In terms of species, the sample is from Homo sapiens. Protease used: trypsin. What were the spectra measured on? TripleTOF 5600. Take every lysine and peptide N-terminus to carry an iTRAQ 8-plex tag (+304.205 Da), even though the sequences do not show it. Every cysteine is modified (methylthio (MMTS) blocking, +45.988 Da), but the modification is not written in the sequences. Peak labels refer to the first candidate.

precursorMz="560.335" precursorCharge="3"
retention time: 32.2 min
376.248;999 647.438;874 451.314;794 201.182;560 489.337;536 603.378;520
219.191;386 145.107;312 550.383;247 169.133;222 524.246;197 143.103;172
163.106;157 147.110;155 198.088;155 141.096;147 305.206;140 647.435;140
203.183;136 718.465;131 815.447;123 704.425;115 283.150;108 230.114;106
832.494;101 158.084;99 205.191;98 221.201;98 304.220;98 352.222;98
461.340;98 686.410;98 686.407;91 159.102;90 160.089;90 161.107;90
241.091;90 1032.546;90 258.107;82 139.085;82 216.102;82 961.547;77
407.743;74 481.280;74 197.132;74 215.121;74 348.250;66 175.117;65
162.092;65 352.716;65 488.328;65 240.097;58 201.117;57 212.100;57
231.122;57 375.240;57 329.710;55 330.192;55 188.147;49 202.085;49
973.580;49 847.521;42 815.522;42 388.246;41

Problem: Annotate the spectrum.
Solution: internal-TQ = 230.11, internal-QE-H2O = 240.10, internal-QE = 258.11, a1 = 348.25, b1 = 376.25, y1 = 451.31, a2 = 461.34, b2 = 489.34, y2 = 550.38, b3 = 603.38, y3 = 647.44, b4-H2O = 686.41, b4 = 704.43, y4 = 718.47, b5-NH3 = 815.45, b5 = 832.49, y5 = 847.52, b7 = 1032.55

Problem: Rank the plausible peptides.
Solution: AINTQEAPVK (prob. 0.99)

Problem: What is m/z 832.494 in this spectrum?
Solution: What appears at m/z 832.494 is b5, namely the first 5 residues (AINTQ), charge 1+.

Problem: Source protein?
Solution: Huntingtin-interacting protein 1-related protein (HIP1R, O75146), residues 38 to 47.